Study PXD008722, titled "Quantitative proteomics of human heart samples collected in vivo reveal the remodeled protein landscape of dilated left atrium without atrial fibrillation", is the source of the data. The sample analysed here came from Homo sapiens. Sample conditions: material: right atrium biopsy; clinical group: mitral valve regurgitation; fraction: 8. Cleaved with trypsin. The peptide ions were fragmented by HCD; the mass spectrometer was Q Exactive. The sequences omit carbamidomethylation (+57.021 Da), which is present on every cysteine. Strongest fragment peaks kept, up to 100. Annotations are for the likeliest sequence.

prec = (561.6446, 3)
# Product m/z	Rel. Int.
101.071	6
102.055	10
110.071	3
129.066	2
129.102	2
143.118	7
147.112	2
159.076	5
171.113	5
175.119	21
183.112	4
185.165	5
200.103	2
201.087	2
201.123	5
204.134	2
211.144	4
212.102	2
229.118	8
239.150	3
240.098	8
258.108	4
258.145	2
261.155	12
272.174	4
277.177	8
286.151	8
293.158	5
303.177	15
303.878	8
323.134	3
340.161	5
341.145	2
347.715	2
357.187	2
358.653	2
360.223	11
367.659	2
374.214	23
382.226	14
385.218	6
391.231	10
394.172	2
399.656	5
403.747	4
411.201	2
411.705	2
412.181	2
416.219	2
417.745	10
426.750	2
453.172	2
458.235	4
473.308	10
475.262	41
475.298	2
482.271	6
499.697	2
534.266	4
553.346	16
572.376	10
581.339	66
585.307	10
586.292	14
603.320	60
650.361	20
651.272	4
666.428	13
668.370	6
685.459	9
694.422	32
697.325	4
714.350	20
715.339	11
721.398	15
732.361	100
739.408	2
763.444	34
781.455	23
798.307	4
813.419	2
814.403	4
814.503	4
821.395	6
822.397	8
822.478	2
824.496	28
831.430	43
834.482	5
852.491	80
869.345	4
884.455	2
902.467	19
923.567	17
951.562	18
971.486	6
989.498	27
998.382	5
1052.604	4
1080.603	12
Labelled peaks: y1 +R at 175.119 | y2 +Q at 303.177 | y3 +A at 374.214 | y4 +T at 475.262 | y5 +Q at 603.320 | y6 +E at 732.361 | y7 +V at 831.430 | y7++ at 416.219 | y8 +A at 902.467 | y9 +S at 989.498 | b3 +VRE at 385.218 | b4 +P at 482.271 | b5 +V at 581.339 | b6 +I at 694.422 | b6++ at 347.715 | b7 +S at 781.455 | b7++ at 391.231 | b8 +A at 852.491 | b8++ at 426.750 | b9 +V at 951.562 | b10 +E at 1080.603 | y2-NH3 at 286.151 | y3-NH3 at 357.187 | y4-NH3 at 458.235 | y5-H2O at 585.307 | y5-NH3 at 586.292 | y5-H2O++ at 293.158 | y6-H2O at 714.350 | y6-NH3 at 715.339 | y7-H2O at 813.419 | y7-NH3 at 814.403 | y8-H2O at 884.455 | y9-H2O at 971.486 | b2-NH3 at 239.150 | b7-H2O at 763.444 | b7-H2O++ at 382.226 | b8-H2O at 834.482 | b8-H2O++ at 417.745 | a5 at 553.346 | a6 at 666.428 | a8 at 824.496 | a9 at 923.567 | a10 at 1052.604 | int. AV-CO at 143.118 | int. SA at 159.076 | int. AV at 171.113 | int. IS-H2O at 183.112 | int. AQ at 200.103 | int. IS at 201.123 | int. VE at 229.118 | int. EQ-H2O at 240.098 | int. EQ at 258.108 | int. SAV at 258.145 | imm Q at 101.071 | imm E at 102.055
Candidate peptides:
1. VREPVISAVEQTAQR: 0.99
PTMs: none | Formula: C71H123N23O24 | Calculated mass: 1681.9111 Da | Precursor mass error: +0.5 ppm | Matched intensity: 80% | Cleavages seen: 12 of 14 | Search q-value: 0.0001 | Taxon: Homo sapiens | Stretches of unproven order: V1-E3
Apparently also in the isolation window: TPHAEDM(ox)AELVIVGGK, charge 3, m/z 561.62; its peaks: y1 at 147.112 | y2 at 204.134 | y3 at 261.155 | y4 at 360.223 | y5 at 473.308 | y6 at 572.376 | b6 at 651.272 | y7 at 685.459 | b7 at 798.307 | y8 at 814.503 | b8 at 869.345 | b9 at 998.382